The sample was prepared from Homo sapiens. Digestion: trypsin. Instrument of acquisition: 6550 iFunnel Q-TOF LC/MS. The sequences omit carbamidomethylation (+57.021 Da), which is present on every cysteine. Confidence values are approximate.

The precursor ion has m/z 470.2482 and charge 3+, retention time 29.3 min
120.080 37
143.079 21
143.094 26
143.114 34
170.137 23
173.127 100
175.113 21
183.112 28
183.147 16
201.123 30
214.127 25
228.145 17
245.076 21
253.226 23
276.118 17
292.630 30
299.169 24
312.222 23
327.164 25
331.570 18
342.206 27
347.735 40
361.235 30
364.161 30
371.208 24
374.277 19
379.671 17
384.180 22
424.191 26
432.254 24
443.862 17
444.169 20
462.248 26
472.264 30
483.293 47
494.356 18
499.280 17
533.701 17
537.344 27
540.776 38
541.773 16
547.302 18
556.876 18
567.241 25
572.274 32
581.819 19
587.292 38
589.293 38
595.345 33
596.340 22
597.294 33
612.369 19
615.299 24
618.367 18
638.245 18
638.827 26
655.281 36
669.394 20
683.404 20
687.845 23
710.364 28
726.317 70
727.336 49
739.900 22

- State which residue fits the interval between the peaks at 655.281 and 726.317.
  The spacing of 71.036 matches alanine (A), whose residue mass is 71.037.

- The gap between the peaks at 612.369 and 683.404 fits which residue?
  The separation is 71.035, consistent with alanine (A) at residue mass 71.037.

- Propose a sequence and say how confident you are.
  SLIANLAAANCYK - high

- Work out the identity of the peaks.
  173.127 -> a2; 183.112 -> b2-18; 201.123 -> b2; 292.630 -> y4^2+; 299.169 -> int IAN; 499.280 -> b5; 595.345 -> b6-17; 612.369 -> b6; 638.245 -> y5-17; 655.281 -> y5; 683.404 -> b7; 726.317 -> y6

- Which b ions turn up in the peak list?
  b2, b5, b6 and b7.

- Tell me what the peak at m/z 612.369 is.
  You are looking at b6 at m/z 612.369, which corresponds to the first 6 residues (SLIANL), charge 1+.

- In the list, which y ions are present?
  y4, y5 and y6.